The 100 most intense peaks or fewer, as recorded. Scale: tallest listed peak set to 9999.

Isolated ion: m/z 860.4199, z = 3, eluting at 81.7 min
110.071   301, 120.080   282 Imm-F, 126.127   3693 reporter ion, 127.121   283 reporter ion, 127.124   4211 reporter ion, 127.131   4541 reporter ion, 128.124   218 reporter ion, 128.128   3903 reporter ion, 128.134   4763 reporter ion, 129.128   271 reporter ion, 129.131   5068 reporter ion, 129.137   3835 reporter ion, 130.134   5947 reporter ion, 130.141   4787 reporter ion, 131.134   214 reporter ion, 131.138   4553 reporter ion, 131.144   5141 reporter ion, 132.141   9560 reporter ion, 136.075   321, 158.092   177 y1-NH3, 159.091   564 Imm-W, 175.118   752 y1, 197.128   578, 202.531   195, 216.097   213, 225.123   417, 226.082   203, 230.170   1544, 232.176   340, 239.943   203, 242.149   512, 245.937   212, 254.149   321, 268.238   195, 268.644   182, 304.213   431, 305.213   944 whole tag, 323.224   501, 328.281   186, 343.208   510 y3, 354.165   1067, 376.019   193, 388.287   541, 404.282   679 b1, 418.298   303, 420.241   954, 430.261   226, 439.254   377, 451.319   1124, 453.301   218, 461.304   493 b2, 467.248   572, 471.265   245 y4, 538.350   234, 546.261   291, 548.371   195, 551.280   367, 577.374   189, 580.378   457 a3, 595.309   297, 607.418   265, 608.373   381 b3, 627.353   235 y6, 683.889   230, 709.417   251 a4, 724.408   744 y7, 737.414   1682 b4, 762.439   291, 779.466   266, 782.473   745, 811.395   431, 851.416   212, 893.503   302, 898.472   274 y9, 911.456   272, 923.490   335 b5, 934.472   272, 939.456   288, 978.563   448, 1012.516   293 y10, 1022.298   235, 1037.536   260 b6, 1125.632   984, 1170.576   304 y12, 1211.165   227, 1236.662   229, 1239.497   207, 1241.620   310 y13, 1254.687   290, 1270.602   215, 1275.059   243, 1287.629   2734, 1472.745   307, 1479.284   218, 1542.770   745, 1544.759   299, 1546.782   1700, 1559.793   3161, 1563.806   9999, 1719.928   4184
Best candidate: [+304.2071]-VGFEWNEDGAGTNSSPGVQPAR
Probability correct: 0.99
Not ruled out: none in contention
Modified residues: a TMTpro tag on the N-terminus | Molecular formula: C105[13C]7H168N30[15N]2O38 | Calculated mass: 2578.2373 Da | Matched intensity: 62% | Bond coverage: 15 of 21 | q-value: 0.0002 | Stretches of unproven order: E7-G9, G11-T12, G17-V18, P20-A21

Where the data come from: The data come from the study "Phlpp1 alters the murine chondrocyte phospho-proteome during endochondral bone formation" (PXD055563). The biological material was derived from Mus musculus. Sample details: material: chondrocytes; extract: total protein (unenriched); fraction: 10. Cleavage enzyme: trypsin. The mass spectrometer was Orbitrap Fusion Lumos.